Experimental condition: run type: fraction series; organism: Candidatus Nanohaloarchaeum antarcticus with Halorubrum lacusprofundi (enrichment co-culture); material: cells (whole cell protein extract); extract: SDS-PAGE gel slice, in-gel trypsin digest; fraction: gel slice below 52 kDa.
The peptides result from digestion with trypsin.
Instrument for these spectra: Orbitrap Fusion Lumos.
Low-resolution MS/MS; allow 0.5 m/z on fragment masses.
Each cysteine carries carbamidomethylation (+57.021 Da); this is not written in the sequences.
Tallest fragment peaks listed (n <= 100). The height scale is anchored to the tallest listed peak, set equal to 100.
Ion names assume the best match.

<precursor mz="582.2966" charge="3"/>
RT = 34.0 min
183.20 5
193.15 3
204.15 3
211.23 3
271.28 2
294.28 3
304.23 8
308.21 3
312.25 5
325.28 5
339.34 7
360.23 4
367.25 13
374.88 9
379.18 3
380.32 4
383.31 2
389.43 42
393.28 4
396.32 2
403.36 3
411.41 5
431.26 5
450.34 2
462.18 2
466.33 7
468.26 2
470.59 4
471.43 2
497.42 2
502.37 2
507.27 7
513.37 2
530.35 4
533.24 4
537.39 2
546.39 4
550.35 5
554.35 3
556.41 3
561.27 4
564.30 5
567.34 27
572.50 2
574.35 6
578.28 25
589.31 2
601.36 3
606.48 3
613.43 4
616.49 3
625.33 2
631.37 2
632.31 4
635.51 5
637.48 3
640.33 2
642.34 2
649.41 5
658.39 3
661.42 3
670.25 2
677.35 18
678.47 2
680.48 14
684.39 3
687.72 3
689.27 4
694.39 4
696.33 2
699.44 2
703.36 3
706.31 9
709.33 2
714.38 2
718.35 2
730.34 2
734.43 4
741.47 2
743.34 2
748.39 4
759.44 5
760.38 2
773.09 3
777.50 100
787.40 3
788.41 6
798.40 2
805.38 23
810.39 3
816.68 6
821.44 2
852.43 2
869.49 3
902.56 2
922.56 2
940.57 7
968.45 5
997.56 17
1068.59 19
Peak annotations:
m/z 204.15: y2
m/z 308.21: b2
m/z 367.25: y3
m/z 374.88: b7^2
m/z 379.18: b3
m/z 389.43: y7^2
m/z 466.33: y4
m/z 507.27: b4
m/z 561.27: b5-17
m/z 567.34: y5
m/z 578.28: b5
m/z 677.35: b6
m/z 678.47: b6 13C
m/z 680.48: y6
m/z 748.39: b7
m/z 759.44: y7-18
m/z 760.38: y7-18 13C
m/z 777.50: y7
m/z 805.38: b8
m/z 940.57: y8
m/z 968.45: b9
m/z 997.56: y9
m/z 1068.59: y10
Candidate: FCAQAVAGYPITVYGK
Confidence: 0.99
Calculated mass: 1743.8654 Da
Error: +1.5 ppm
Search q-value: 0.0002
Residues whose order the peaks leave open: F1-C2, G15-K16